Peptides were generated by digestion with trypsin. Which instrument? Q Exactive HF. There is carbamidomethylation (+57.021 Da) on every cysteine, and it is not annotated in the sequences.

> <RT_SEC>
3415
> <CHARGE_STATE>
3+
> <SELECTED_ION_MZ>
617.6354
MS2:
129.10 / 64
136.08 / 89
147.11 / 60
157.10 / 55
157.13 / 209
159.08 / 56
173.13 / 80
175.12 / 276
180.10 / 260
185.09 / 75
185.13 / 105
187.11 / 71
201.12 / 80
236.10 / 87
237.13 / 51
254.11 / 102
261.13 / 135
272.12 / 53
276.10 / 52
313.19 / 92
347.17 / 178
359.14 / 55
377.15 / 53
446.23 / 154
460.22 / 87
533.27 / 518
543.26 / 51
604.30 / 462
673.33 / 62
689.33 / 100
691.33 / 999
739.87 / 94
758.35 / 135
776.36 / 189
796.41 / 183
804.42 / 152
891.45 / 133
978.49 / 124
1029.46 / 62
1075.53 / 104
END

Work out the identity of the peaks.
175.12 y1, 347.17 y3, 446.23 y4, 533.27 y5, 604.30 y6, 691.33 y7, 804.42 y8, 891.45 y9, 978.49 y10, 1075.53 y11, 185.13 b2, 313.19 b3, 460.22 b4, 689.33 b6, 776.36 b7, 673.33 y7-H2O, 543.26 b5-H2O, 758.35 b7-H2O, 1029.46 b10-H2O, 157.13 a2, 129.10 internal VG-CO, 157.10 internal VG, 159.08 internal SA, 173.13 internal SL-CO, 185.09 internal SP, 187.11 internal SV, 201.12 internal SL, 254.11 internal SPS-H2O, 272.12 internal SPS, 276.10 internal QM(+15.99), 377.15 internal QM(+15.99)T

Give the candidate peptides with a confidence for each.
1. AIQM(+15.99)TQSPSSLSASVGDR | 0.99

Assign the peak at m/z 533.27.
m/z 533.27 corresponds to y5, i.e. the last 5 residues (SVGDR), charge 1+.

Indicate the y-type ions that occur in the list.
y1, y3, y4, y5, y6, y7, y8, y9, y10 and y11.

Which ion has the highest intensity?
The ion observed at m/z 691.33 is y7. It represents the last 7 residues (SASVGDR), charge 1+.

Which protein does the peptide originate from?
Immunoglobulin kappa variable 1-6 (IGKV1-6, A0A0C4DH72), residues 23 to 40.